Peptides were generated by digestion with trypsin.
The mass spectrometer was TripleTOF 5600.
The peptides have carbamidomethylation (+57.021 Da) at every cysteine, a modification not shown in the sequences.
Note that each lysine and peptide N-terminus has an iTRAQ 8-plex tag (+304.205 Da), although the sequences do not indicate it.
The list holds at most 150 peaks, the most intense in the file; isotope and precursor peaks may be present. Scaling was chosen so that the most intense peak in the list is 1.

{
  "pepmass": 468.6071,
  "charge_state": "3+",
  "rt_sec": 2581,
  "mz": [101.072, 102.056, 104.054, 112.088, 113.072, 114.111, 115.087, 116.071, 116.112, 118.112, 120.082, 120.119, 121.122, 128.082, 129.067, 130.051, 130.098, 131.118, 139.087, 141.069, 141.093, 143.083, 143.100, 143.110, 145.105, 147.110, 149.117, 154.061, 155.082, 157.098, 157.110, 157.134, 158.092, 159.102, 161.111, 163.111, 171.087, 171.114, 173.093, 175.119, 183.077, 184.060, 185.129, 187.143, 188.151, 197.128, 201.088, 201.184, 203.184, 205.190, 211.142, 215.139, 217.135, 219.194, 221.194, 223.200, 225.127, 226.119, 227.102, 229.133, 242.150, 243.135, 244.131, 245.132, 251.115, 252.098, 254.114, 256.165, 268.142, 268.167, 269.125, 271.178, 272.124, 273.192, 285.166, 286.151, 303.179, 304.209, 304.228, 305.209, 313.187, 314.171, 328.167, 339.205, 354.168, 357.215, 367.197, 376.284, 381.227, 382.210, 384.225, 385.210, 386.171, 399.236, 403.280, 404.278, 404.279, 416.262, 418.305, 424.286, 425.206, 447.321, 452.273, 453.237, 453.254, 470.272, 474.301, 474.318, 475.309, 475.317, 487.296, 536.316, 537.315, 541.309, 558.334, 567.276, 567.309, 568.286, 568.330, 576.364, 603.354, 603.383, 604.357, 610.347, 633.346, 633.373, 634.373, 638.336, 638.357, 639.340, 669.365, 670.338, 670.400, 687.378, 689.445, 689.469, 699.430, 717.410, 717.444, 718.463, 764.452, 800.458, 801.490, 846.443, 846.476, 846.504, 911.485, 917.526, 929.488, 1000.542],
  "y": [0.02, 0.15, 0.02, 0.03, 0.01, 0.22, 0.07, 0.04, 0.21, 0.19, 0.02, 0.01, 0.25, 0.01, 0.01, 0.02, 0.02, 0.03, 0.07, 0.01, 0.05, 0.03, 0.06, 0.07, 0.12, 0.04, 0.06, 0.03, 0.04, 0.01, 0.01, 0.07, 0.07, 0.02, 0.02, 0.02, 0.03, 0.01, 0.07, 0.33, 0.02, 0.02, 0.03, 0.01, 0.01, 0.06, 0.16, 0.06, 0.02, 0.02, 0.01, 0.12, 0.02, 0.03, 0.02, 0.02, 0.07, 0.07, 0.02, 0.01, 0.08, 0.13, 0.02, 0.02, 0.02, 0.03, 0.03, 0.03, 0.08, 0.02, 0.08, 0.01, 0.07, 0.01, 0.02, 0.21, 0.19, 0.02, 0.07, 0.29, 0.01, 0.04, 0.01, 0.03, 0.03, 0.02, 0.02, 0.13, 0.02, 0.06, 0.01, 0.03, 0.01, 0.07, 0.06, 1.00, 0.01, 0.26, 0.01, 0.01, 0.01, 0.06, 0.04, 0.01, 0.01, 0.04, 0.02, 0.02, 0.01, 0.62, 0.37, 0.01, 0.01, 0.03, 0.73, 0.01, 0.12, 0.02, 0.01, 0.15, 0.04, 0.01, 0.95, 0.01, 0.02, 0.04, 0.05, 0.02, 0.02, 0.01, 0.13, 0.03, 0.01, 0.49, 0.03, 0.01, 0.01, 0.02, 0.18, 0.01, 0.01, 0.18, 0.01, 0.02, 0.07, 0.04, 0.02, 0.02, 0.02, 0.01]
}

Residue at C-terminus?
R (arginine).

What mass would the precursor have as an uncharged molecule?
The value is 1402.799 Da, the product of (m/z − 1.00728) and 3.

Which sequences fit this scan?
VAELEAALQR - 99%

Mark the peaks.
imm Q = 101.072 | imm E = 102.056 | imm R-NH3 = 112.088 | reporter = 114.111 | int(AA-CO) = 115.087 | reporter = 116.112 | reporter = 118.112 | reporter = 120.119 | reporter = 121.122 | int(AA) = 143.083 | int(AL-CO) = 157.134 | y1-NH3 = 158.092 | int(AE-CO) = 173.093 | y1 = 175.119 | int(AE-H2O) = 183.077 | int(AL) = 185.129 | int(AE) = 201.088 | int(EL-CO) = 215.139 | int(LQ) = 242.150 | int(EL) = 243.135 | int(EAA-H2O) = 254.114 | int(AAL) = 256.165 | int(EAA) = 272.124 | y2-H2O = 285.166 | y2-NH3 = 286.151 | y2 = 303.179 | intact tag = 305.209 | int(ALQ) = 313.187 | int(AEL) = 314.171 | a1 = 376.284 | int(AALQ) = 384.225 | int(LEAA) = 385.210 | y3-NH3 = 399.236 | b1 = 404.278 | y3 = 416.262 | a2 = 447.321 | y4-NH3 = 470.272 | b2 = 475.317 | y4 = 487.296 | y5-NH3 = 541.309 | y5 = 558.334 | a3 = 576.364 | b3 = 604.357 | y6-H2O = 669.365 | y6-NH3 = 670.338 | y6 = 687.378 | a4 = 689.445 | b4-H2O = 699.430 | b4 = 717.444 | y7 = 800.458 | b5 = 846.476 | y8-H2O = 911.485 | b6 = 917.526 | y8 = 929.488 | y9 = 1000.542

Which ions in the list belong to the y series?
y1, y2, y3, y4, y5, y6, y7, y8 and y9.

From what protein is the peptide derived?
Keratin, type II cytoskeletal 8 (KRT8, A0ABI8AMH6), residues 398 to 407; number of other genes with the same peptide: 1.